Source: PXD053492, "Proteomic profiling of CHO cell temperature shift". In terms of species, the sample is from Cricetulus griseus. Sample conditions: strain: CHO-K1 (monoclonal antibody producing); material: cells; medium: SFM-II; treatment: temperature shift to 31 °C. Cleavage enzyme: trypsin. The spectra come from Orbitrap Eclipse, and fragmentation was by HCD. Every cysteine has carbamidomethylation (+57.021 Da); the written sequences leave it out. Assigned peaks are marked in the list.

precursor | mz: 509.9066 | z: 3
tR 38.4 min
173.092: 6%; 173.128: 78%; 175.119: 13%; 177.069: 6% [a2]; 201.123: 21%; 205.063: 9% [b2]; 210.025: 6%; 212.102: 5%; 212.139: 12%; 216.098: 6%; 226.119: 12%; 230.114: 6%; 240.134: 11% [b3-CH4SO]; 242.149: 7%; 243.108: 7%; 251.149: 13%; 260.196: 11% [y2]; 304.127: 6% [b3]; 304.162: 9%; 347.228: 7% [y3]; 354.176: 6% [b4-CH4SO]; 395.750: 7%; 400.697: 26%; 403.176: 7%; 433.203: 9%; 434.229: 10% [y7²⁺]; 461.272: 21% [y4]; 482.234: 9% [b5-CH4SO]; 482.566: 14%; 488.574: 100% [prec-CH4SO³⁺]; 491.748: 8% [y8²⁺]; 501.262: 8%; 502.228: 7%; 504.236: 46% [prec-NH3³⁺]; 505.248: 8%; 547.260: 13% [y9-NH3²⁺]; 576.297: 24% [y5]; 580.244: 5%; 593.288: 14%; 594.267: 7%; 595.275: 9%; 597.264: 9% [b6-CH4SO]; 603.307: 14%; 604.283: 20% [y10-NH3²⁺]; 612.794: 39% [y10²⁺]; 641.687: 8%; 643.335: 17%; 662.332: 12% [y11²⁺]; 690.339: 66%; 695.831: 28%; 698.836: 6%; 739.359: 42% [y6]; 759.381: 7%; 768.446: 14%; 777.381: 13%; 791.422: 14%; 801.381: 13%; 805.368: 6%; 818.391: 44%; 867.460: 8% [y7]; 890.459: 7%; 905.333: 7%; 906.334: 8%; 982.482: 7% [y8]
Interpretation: M(ox)GVNQDKYDNSLK
Confidence: very strong
Chemical formula: C63H102N18O24S | Theoretical neutral mass: 1526.7035 Da | Intensity explained: 42% | Backbone bonds with an ion: 9 of 12 | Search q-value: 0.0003 | Peptide ends: one end was not made by the enzyme